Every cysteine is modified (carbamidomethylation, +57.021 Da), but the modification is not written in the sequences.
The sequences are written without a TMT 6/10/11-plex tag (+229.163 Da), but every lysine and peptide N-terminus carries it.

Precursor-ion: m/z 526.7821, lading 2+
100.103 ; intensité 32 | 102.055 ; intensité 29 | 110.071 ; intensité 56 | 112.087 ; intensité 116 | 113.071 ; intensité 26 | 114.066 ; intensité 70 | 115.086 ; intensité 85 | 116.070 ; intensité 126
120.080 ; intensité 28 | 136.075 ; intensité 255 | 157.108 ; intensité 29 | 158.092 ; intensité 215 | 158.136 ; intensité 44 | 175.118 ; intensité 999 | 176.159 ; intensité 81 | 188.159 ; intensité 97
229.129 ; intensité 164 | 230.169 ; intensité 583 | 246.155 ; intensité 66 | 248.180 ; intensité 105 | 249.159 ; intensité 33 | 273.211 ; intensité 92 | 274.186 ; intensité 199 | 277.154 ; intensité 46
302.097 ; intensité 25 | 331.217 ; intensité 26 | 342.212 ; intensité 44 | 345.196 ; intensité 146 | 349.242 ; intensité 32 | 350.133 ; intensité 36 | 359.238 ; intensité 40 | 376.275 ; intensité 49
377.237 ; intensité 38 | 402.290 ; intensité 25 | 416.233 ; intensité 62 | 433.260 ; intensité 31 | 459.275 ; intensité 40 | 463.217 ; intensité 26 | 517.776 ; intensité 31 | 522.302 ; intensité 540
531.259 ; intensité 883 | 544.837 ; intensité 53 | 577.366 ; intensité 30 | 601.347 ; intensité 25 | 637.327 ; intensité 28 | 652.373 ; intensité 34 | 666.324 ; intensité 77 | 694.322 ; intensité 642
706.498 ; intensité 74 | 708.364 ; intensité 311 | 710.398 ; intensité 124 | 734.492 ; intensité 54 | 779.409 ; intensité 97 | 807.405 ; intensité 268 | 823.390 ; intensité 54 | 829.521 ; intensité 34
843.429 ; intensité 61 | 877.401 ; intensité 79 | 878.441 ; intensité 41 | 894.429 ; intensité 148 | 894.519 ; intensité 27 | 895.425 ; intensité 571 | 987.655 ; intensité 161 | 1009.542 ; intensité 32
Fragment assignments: [(175.118, "y1 +R"), (246.155, "y2 +A"), (359.238, "y3 +L"), (522.302, "y4 +Y"), (637.327, "y5 +D"), (708.364, "y6 +A"), (345.196, "b1 +D"), (416.233, "b2 +A"), (531.259, "b3 +D"), (694.322, "b4 +Y"), (807.405, "b5 +L"), (878.441, "b6 +A"), (157.108, "y1-H2O"), (158.092, "y1-NH3"), (229.129, "y2-NH3"), (342.212, "y3-NH3"), (666.324, "a4"), (779.409, "a5"), (517.776, "precursor-H2O++"), (249.159, "int. YL-CO"), (277.154, "int. YL"), (350.133, "int. ADY"), (463.217, "int. ADYL"), (112.087, "imm(R-NH3)"), (136.075, "imm(Y)"), (230.169, "tag ion")]
Leading candidate: DADYLAR (0.99)
PTMs: only the fixed ones
Monoisotopic mass: 1051.5501 Da

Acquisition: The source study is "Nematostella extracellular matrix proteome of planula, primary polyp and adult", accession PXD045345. Species sampled: Nematostella vectensis. Sample details: material: decellularized mesoglea (extracellular matrix). Digestion enzyme: trypsin. Note that the instrument was Q Exactive.